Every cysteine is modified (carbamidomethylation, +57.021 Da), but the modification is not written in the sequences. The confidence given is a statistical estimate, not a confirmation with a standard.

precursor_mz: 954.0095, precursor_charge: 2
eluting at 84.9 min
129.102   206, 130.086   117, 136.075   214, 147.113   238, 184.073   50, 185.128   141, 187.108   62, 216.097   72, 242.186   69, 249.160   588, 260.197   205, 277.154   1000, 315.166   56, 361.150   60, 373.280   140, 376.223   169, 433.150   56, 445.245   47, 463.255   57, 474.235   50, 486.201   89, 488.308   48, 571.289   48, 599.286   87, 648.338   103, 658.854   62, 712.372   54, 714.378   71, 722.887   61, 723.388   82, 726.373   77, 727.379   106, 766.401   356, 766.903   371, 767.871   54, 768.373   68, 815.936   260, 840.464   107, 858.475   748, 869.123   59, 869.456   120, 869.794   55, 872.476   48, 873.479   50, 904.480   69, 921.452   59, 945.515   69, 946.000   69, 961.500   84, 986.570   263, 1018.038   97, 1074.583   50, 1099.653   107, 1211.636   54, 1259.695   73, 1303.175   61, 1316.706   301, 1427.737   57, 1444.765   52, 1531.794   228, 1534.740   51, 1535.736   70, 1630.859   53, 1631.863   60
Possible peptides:
#1 YLVSQGCIKPLCDLLK (confidence 99%)
Chemical formula: C85H143N21O24S2; Theoretical neutral mass: 1906.0056 Da; Precursor error: -0.6 ppm; Species: Phaffia rhodozyma; Observed mass: 1906.004 Da; Order taken from the database: P10-C12
What each peak is: [(129.102, "y1-H2O"), (130.086, "y1-NH3"), (136.075, "immonium Y"), (147.113, "y1"), (187.108, "internal-VS"), (216.097, "internal-SQ"), (242.186, "y2-H2O"), (249.160, "a2"), (260.197, "y2"), (277.154, "b2"), (315.166, "internal-VSQ"), (373.280, "y3"), (376.223, "b3"), (433.150, "internal-SQGC"), (445.245, "b4-H2O"), (463.255, "b4"), (486.201, "internal-PLCD"), (488.308, "y4"), (599.286, "internal-PLCDL"), (648.338, "b6"), (658.854, "y11^2+"), (712.372, "internal-PLCDLL"), (714.378, "y12-NH3^2+"), (722.887, "y12^2+"), (723.388, "y12^2+ M+1"), (766.401, "y13^2+"), (766.903, "y13^2+ M+1"), (767.871, "b13^2+"), (768.373, "b13^2+ M+1"), (815.936, "y14^2+"), (840.464, "y7-H2O"), (858.475, "y7"), (872.476, "y15^2+"), (921.452, "b8"), (986.570, "y8"), (1099.653, "y9"), (1316.706, "y11"), (1427.737, "y12-NH3"), (1444.765, "y12"), (1531.794, "y13"), (1534.740, "b13"), (1535.736, "b13 M+1"), (1630.859, "y14"), (1631.863, "y14 M+1")]

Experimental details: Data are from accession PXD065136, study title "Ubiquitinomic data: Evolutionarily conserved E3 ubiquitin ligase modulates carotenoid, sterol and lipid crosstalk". The sample is from Phaffia rhodozyma. Sample conditions: strain: CBS 6938; material: cells; time: 12 h culture; extract: K-ε-GG ubiquitin remnant peptide enrichment. Digestion enzyme: trypsin. Fragmentation by HCD; spectra measured on Q Exactive HF-X.